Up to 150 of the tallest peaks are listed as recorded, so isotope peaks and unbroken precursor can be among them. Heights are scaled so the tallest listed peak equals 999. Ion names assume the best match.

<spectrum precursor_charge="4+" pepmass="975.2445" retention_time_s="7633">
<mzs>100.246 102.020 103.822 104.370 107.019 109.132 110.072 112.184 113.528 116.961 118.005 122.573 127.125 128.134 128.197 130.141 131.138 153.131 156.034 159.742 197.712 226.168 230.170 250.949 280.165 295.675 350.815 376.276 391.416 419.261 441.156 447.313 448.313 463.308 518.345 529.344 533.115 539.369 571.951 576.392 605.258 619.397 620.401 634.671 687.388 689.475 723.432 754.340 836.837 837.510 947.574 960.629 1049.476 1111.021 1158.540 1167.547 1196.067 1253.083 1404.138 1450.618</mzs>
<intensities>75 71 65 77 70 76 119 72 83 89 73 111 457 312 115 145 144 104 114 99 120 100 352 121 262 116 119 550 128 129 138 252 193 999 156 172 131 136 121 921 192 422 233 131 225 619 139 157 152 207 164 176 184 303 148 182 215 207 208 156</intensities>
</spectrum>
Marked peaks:
376.28	y1
463.31	y2
576.39	y3
689.48	y4
960.63	y7
687.39	b4
1049.48	b7
605.26	b8++
754.34	b11++
1111.02	b17++
1167.55	b18++
1196.07	b19++
1253.08	b21++
1404.14	b25++
1158.54	b18-H2O++
110.07	imm. H
230.17	intact tag
127.13	reporter ion
128.13	reporter ion
130.14	reporter ion
131.14	reporter ion
ID: [TMT6plex]-KEAESC[Carbamidomethyl]DC[Carbamidomethyl]LQGFQLTHSLGGGTGSGMGTLLISK[TMT6plex]
ID confidence: favoured
Also possible: K[TMT6plex]EAESC[Carbamidomethyl]DC[Carbamidomethyl]LQGFQLTHSLGGGTGSGMGTLLISK[TMT6plex] (outside chance)
Localization is not certain.

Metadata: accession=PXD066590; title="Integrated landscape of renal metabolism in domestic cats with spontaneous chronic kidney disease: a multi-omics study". In terms of species, the sample is from Felis catus. The proteins were cleaved with trypsin. The measurements were made on Orbitrap Fusion Lumos.